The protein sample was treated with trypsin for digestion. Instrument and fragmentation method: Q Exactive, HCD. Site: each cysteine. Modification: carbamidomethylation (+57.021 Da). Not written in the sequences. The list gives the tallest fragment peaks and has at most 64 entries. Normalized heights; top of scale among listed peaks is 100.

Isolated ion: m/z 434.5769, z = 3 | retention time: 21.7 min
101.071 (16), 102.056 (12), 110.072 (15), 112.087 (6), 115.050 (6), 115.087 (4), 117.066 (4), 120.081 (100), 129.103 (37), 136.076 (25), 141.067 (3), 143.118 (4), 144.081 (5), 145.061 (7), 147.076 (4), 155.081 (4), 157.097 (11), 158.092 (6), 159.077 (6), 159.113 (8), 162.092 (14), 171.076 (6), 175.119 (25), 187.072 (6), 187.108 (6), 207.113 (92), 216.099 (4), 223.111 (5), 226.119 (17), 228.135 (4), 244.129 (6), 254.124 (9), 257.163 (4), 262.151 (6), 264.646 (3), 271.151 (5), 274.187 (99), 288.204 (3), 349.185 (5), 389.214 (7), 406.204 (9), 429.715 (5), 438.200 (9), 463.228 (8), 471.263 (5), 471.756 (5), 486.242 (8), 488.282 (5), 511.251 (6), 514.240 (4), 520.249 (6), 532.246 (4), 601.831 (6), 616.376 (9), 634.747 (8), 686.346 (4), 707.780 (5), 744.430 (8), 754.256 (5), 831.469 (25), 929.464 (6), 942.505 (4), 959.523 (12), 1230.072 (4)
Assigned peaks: 175.119: y1 +R, 274.187: y2 +V, 389.214: y3 +D, 488.282: y4 +V, 616.376: y5 +K, 744.430: y6 +Q, 831.469: y7 +S, 959.523: y8 +Q, 601.831: y11++ +GSV, 157.097: b2 +VG, 244.129: b3 +S, 686.346: b7, 158.092: y1-NH3, 257.163: y2-NH3, 942.505: y8-NH3, 471.756: y8-NH3++, 226.119: b3-H2O, 129.103: a2, 101.071: imm. Q, 112.087: imm. R-NH3
Peptide call: VGSVQSQKVDVR - secure, 99%
Modifications: none | Formula: C54H96N18O19 | Calculated mass: 1300.7099 Da | Bonds covered: 11 of 11